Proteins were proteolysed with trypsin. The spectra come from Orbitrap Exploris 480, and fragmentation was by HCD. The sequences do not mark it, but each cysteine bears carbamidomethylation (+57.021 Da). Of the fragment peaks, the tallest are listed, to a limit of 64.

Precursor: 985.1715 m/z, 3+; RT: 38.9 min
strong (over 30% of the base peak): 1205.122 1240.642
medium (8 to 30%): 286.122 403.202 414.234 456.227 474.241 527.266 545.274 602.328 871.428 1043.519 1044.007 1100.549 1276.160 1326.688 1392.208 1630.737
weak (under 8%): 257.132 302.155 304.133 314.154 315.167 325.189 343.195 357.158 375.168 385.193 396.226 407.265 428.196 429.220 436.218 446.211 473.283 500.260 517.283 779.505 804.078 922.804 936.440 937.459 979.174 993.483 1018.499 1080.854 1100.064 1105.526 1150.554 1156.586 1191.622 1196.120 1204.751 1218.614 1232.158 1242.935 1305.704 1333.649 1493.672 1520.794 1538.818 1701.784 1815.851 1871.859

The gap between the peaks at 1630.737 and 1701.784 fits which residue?
Delta = 71.047; match: alanine (A) (residue mass 71.037).

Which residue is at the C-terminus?
Arginine, symbol R.

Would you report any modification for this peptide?
No.

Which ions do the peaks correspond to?
473.283 [y5+]; 602.328 [y6+ +E]; 871.428 [y9+ +PGD]; 436.218 [y9++]; 1018.499 [y10+ +F]; 1105.526 [y11+ +S]; 1218.614 [y12+ +L]; 1333.649 [y13+ +D]; 1493.672 [y14+ +C]; 1630.737 [y15+ +H]; 1701.784 [y16+ +A]; 1871.859 [y18+ +GL]; 936.440 [y18++]; 1043.519 [y20++ +TI]; 1100.064 [y21++ +L]; 1156.586 [y22++ +L]; 1205.122 [y23++ +P]; 1240.642 [y24++ +A]; 1276.160 [y25++ +A]; 1326.688 [y26++ +T]; 1392.208 [y27++ +M]; 302.155 [b3+ +AVM]; 403.202 [b4+ +T]; 474.241 [b5+ +A]; 545.274 [b6+ +A]; 1196.120 [y23-H2O++]; 385.193 [b4-H2O+]; 456.227 [b5-H2O+]; 527.266 [b6-H2O+]; 517.283 [a6+]; 979.174 [prec-H2O+++]; 286.122 [internal MTA-H2O]; 304.133 [internal MTA]; 375.168 [internal MTAA]

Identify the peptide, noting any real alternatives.
AVMTAAPLLTIGLAHCDLSFPGDEGLAGR
P(correct): 0.99
Alternative assignments: -

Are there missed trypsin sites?
No missed sites.

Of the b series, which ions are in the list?
b3, b4, b5 and b6.

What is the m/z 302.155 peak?
m/z 302.155: b3+, the first 3 residues (AVM), charge 1+.

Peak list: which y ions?
y5, y6, y9, y10, y11, y12, y13, y14, y15, y16, y18, y20, y21, y22, y23, y24, y25, y26 and y27.